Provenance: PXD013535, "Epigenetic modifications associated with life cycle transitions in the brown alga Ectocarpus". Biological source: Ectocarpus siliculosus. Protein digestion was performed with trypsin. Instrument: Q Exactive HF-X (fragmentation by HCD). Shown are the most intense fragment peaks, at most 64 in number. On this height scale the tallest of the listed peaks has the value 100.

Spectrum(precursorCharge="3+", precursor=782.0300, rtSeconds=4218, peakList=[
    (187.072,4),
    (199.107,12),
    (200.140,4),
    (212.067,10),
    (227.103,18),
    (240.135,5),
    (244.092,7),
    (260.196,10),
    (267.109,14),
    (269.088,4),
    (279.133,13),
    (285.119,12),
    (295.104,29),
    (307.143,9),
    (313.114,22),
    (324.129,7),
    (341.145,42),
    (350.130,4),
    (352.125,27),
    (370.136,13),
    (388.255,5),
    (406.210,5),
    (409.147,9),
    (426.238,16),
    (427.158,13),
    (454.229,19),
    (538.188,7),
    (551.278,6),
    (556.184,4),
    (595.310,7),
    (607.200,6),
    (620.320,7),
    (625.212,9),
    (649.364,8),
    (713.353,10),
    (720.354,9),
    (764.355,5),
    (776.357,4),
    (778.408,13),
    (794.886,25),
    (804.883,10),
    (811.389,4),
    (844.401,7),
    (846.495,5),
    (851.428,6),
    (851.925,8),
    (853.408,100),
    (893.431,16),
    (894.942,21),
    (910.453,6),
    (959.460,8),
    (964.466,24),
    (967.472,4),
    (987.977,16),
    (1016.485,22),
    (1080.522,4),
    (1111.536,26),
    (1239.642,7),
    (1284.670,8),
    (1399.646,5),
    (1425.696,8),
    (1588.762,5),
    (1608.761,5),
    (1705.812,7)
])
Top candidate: GN(-nh3)GTGGESIYGEKFADENFQLK
Confidence: likely
Precursor neutral mass: 2343.068 Da
Ion assignments: {"187.072": "internal GE", "212.067": "b3", "244.092": "internal EN", "260.196": "y2", "285.119": "a4", "295.104": "b4-H2O", "313.114": "b4", "352.125": "b5-H2O", "370.136": "b5", "388.255": "y3", "409.147": "b6-H2O", "427.158": "b6", "538.188": "b7-H2O", "620.320": "y10++", "649.364": "y5", "713.353": "y12++", "776.357": "p-NH3+++", "778.408": "y6", "794.886": "y13++", "851.428": "y14++", "851.925": "y14++ M+1", "893.431": "y7", "894.942": "y15++", "959.460": "y16++", "964.466": "y8", "987.977": "y17++", "1016.485": "y18++", "1111.536": "y9", "1239.642": "y10", "1425.696": "y12", "1588.762": "y13"}